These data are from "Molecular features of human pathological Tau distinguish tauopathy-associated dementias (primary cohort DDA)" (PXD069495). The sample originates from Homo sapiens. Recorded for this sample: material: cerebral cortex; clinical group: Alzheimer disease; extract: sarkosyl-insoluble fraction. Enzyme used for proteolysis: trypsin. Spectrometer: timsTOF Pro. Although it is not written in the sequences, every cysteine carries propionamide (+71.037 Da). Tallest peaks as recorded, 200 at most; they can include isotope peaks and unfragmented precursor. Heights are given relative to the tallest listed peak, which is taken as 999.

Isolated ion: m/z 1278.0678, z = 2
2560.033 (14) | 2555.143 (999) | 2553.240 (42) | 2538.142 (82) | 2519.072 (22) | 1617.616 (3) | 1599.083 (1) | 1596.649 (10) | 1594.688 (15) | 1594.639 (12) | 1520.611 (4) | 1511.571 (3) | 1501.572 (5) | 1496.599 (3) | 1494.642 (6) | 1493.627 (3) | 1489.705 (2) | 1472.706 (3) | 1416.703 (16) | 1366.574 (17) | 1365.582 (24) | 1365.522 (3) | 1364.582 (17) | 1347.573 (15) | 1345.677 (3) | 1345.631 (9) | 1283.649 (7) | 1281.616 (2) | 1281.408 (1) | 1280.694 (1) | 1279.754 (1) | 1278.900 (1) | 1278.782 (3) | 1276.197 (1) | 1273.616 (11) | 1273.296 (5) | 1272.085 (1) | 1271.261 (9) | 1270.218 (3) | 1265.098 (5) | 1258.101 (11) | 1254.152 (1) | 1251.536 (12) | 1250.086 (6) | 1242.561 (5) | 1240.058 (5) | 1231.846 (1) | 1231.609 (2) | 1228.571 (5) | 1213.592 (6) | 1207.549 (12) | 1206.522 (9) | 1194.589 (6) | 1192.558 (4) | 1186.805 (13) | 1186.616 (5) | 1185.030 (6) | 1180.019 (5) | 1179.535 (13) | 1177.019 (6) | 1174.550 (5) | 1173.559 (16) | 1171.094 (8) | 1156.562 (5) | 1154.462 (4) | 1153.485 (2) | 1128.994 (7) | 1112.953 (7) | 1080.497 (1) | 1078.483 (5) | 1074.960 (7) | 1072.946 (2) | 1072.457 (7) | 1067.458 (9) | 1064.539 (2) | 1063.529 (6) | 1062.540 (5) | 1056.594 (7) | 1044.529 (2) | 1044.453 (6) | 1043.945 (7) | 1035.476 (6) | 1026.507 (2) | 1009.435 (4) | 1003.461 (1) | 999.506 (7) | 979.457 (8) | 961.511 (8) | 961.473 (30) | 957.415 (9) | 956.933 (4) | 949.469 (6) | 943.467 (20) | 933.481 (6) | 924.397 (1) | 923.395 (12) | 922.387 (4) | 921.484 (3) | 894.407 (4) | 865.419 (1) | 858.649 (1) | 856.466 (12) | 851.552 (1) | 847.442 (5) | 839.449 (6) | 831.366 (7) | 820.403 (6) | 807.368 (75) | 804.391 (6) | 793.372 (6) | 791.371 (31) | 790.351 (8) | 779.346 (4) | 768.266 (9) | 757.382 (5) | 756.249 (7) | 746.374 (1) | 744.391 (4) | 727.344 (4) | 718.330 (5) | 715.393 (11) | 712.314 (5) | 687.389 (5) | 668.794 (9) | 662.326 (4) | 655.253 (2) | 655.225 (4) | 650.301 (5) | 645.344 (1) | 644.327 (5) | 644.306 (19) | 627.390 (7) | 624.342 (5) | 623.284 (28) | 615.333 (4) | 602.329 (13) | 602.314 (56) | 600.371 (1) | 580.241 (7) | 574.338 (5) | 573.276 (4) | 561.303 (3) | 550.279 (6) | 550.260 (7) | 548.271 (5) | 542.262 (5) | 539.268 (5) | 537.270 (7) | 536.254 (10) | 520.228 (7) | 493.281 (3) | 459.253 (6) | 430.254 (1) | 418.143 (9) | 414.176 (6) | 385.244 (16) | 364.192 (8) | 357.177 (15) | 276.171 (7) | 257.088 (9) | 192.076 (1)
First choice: GELLGCFGLTEPNSGSDPSSMETR (prob. 90%)
PTMs: only the fixed ones; Chemical formula: C105H167N29O41S2; Calculated mass: 2554.1316 Da; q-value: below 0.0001; Taxon: Homo sapiens
Ions assigned: y2 = 276.171 | y4 = 536.254 | y5 = 623.284 | y7 = 807.368 | y8 = 922.387 | y9 = 1009.435 | y11 = 1153.485 | y13 = 1364.582 | y14 = 1493.627 | y15 = 1594.688 | y22(2+) = 1185.030 | b6 = 644.306 | b7 = 791.371 | b9 = 961.473 | b10 = 1062.540 | b14 = 1489.705 | y7-17 = 790.351 | y13-17 = 1347.573 | b9-18 = 943.467 | b10-18 = 1044.529 | b11-18 = 1173.559 | parent = 2555.143 | y13+i = 1365.582 | y13+2i = 1366.574